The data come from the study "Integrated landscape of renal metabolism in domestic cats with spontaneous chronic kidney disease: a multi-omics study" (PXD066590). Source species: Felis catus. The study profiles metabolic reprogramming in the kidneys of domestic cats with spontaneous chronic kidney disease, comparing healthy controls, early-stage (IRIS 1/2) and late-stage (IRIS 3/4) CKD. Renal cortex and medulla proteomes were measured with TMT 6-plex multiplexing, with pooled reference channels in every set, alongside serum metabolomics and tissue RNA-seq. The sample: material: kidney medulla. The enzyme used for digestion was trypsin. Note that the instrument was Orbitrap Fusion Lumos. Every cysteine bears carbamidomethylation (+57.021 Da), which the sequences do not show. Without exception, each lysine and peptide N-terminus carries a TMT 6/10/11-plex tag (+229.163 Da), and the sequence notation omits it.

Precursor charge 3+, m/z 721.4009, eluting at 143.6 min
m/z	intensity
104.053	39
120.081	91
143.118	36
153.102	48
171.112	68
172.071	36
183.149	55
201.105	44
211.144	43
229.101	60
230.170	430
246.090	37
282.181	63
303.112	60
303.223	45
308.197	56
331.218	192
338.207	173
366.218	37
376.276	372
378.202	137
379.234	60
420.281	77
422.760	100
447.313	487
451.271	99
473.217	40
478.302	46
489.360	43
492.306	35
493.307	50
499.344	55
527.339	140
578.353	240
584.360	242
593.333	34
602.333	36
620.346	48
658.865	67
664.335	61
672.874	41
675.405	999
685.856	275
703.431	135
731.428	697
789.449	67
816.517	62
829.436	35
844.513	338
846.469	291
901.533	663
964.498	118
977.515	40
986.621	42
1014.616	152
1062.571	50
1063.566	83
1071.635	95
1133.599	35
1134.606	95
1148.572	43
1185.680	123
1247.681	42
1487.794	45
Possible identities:
- TPVGFIGLGNMGNPMAK: 99%
Modified residues: only the fixed ones; Mass error: +0.7 ppm; Bonds covered: 15 of 16; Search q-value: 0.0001; Protein match: 3-hydroxyisobutyrate dehydrogenase (HIBADH, A0ABI7XB76); Species: Felis catus; Precursor neutral mass: 2161.181 Da
Assigned peaks:
104.053	39	Imm-M
120.081	91	Imm-F
143.118	36	int IG-28
153.102	48	?
171.112	68	int IG
172.071	36	int GN
183.149	55	?
201.105	44	int PM-28
211.144	43	?
229.101	60	int PM
230.170	430	intact tag
246.090	37	int NM
282.181	63	?
303.112	60	int GNM
303.223	45	a1
308.197	56	?
331.218	192	b1
338.207	173	y4^2+
366.218	37	?
376.276	372	y1
378.202	137	?
379.234	60	?
420.281	77	?
422.760	100	?
447.313	487	y2
451.271	99	?
473.217	40	?
478.302	46	?
489.360	43	?
492.306	35	?
493.307	50	?
499.344	55	a3
527.339	140	b3
578.353	240	y3
584.360	242	b4
593.333	34	?
602.333	36	?
620.346	48	?
658.865	67	?
664.335	61	?
672.874	41	?
675.405	999	y4
685.856	275	?
703.431	135	a5
731.428	697	b5
789.449	67	y5
816.517	62	a6
829.436	35	y6-17
844.513	338	b6
846.469	291	y6
901.533	663	b7
964.498	118	?
977.515	40	y7
986.621	42	a8
1014.616	152	b8
1062.571	50	?
1063.566	83	?
1071.635	95	b9
1133.599	35	?
1134.606	95	?
1148.572	43	y9
1185.680	123	b10
1247.681	42	?
1487.794	45	b13